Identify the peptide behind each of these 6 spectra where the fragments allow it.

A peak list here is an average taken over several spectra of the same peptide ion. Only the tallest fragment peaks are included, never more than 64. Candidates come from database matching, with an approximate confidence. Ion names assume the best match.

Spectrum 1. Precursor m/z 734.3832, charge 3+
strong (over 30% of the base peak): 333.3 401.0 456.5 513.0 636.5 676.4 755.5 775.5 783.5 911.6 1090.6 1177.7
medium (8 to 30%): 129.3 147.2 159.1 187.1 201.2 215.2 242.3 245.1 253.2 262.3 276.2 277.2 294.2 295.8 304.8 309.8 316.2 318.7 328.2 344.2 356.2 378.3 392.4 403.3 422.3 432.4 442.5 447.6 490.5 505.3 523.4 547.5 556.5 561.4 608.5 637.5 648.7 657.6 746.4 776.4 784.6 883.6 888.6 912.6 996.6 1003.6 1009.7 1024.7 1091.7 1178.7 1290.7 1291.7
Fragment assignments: 147.2 = y1; 159.1 = imm W; 262.3 = b4^2+; 276.2 = b2-H2O; 294.2 = b2; 316.2 = y2-NH3; 318.7 = b5^2+; 333.3 = y2; 392.4 = b6^2+; 422.3 = b3; 432.4 = y3; 456.5 = b7^2+; 505.3 = b4-H2O; 513.0 = b8^2+; 523.4 = b4; 547.5 = b9-H2O^2+; 556.5 = b9^2+; 561.4 = y4; 608.5 = a5; 636.5 = b5; 637.5 = b5 isotope; 648.7 = b11-H2O^2+; 657.6 = b11^2+; 676.4 = y5; 755.5 = a6; 775.5 = y6; 776.4 = y6 isotope; 783.5 = b6 or y13^2+; 883.6 = a7; 888.6 = y7; 911.6 = b7; 912.6 = b7 isotope; 996.6 = a8; 1003.6 = y8; 1024.7 = b8; 1090.6 = y9; 1091.7 = y9 isotope; 1177.7 = y10; 1178.7 = y10 isotope; 1290.7 = y11; 1291.7 = y11 isotope
Potential peptides:
#1 RHQTLFQLSSDLVDEVWK - 99%
Monoisotopic mass: 2200.1277 Da; Explained intensity: 76%

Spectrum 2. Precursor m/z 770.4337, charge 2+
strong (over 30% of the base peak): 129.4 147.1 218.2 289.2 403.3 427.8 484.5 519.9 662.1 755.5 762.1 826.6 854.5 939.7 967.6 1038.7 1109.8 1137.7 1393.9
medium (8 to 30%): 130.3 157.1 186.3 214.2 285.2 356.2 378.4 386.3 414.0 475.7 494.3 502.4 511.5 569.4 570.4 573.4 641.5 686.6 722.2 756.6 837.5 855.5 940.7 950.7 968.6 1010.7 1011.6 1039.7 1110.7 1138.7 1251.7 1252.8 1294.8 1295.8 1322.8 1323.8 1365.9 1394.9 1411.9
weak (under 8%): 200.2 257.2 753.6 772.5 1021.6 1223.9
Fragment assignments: 147.1 = y1; 200.2 = y2-H2O; 218.2 = y2; 289.2 = y3; 356.2 = a3; 378.4 = b7^2+; 386.3 = y4-NH3; 403.3 = y4; 427.8 = b8^2+; 484.5 = b9^2+ or y5-H2O; 502.4 = y5; 519.9 = b10^2+; 569.4 = b11^2+; 570.4 = b5; 573.4 = y6; 641.5 = b6; 662.1 = b13^2+; 686.6 = y7; 755.5 = b7; 756.6 = b7 isotope; 837.5 = b8-NH3; 854.5 = b8; 855.5 = b8 isotope; 967.6 = b9; 968.6 = b9 isotope; 1010.7 = a10; 1021.6 = b10-NH3; 1038.7 = b10; 1039.7 = b10 isotope; 1137.7 = b11; 1223.9 = a12; 1251.7 = b12; 1252.8 = b12 isotope; 1294.8 = a13; 1322.8 = b13; 1323.8 = b13 isotope; 1365.9 = y14-H2O or a14; 1393.9 = b14; 1394.9 = b14 isotope
Potential peptides:
#1 RINGEANVIAVNAAK - 99%
Monoisotopic mass: 1538.8529 Da; Explained intensity: 74%

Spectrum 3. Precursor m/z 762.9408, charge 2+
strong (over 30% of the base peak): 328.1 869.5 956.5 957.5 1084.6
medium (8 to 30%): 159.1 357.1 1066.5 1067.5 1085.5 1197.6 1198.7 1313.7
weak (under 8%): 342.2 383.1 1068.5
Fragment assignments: 328.1 = b3; 869.5 = y8; 956.5 = y9; 957.5 = y9 isotope; 1066.5 = y10-H2O; 1067.5 = b10; 1068.5 = b10 isotope; 1084.6 = y10; 1085.5 = y10 isotope; 1197.6 = y11; 1198.7 = y11 isotope
Potential peptides:
#1 VIDLQSPLNSLIGR - 90%
Monoisotopic mass: 1523.8671 Da; Explained intensity: 88%

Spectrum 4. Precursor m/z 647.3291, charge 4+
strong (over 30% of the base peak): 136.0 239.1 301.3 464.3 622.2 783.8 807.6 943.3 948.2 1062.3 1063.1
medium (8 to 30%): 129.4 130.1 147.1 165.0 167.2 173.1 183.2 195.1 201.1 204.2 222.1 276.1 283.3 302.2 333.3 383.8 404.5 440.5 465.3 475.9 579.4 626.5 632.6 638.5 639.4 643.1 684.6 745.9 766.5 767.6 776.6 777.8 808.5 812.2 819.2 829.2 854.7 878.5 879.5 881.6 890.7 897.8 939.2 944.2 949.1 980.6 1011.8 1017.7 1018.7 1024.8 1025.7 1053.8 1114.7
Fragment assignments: 136.0 = imm Y; 147.1 = y1; 204.2 = y2; 239.1 = b2; 301.3 = y3; 383.8 = b6^2+; 404.5 = y7^2+; 440.5 = b7^2+; 464.3 = y4; 465.3 = y4 isotope; 475.9 = b8^2+; 579.4 = y5; 643.1 = p-H2O^4+; 684.6 = b11^2+; 766.5 = b6; 767.6 = b6 isotope; 776.6 = b13^2+; 783.8 = y20^3+; 807.6 = y7; 819.2 = y14^2+; 854.7 = y15^2+; 879.5 = b7; 881.6 = b15-H2O^2+; 890.7 = b15^2+; 948.2 = b16^2+; 1062.3 = b18^2+
Potential peptides:
#1 THIREEIANFRPSVEDLDYPGK - 99%
Monoisotopic mass: 2585.2874 Da; Explained intensity: 56%

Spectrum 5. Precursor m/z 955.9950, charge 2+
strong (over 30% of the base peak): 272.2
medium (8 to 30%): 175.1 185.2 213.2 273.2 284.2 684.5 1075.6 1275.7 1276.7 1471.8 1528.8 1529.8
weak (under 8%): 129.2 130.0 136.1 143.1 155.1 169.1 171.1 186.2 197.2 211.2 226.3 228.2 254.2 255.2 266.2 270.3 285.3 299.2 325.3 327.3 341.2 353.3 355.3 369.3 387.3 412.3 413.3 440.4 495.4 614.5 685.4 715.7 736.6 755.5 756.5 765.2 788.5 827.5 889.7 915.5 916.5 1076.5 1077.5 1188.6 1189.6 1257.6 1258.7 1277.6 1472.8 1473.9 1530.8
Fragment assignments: 175.1 = y1; 185.2 = a2; 213.2 = b2; 254.2 = y2-H2O; 266.2 = b3-H2O; 272.2 = y2; 284.2 = b3; 355.3 = a4; 369.3 = y3-H2O; 387.3 = y3; 412.3 = a5; 440.4 = b5; 684.5 = y6; 685.4 = y6 isotope; 755.5 = y7; 756.5 = y7 isotope; 915.5 = y8; 916.5 = y8 isotope; 1075.6 = y9; 1076.5 = y9 isotope; 1188.6 = y10; 1189.6 = y10 isotope; 1257.6 = y11-H2O; 1275.7 = y11; 1276.7 = y11 isotope; 1471.8 = y13; 1472.8 = y13 isotope; 1528.8 = y14; 1529.8 = y14 isotope
Potential peptides:
#1 VIAVGPVSLC(cam)C(cam)APSLDPR - 99%
Monoisotopic mass: 1909.9754 Da; Explained intensity: 72%

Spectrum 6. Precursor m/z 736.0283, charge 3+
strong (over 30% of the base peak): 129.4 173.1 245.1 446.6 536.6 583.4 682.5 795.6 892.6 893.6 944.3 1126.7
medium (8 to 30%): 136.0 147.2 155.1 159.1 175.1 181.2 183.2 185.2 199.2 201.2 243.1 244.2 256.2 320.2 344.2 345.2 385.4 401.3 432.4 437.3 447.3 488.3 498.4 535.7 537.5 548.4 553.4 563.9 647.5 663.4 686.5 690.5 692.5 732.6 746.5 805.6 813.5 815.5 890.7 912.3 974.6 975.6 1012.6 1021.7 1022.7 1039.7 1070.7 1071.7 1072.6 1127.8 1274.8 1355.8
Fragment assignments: 147.2 = y1; 173.1 = b2; 320.2 = b3; 446.6 = y4; 548.4 = b5; 563.9 = y10^2+; 583.4 = y5; 647.5 = b6; 682.5 = y6; 686.5 = b7-H2O; 795.6 = y7; 892.6 = y8; 893.6 = y8 isotope; 944.3 = y18^2+; 1021.7 = y9-H2O or b20-H2O^2+; 1039.7 = y9; 1126.7 = y10; 1127.8 = y10 isotope; 1355.8 = y13
Potential peptides:
#1 TAM(ox)PMVGM(ox)GTASFPLVHEAVK - 50%
#2 TAMPM(ox)VGM(ox)GTASFPLVHEAVK - 30%
#3 TAM(ox)PM(ox)VGMGTASFPLVHEAVK - 20%

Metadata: The specimen is from Zea mays. The data were collected using HCD fragmentation. The fragment scans are low resolution (about ±0.5 m/z).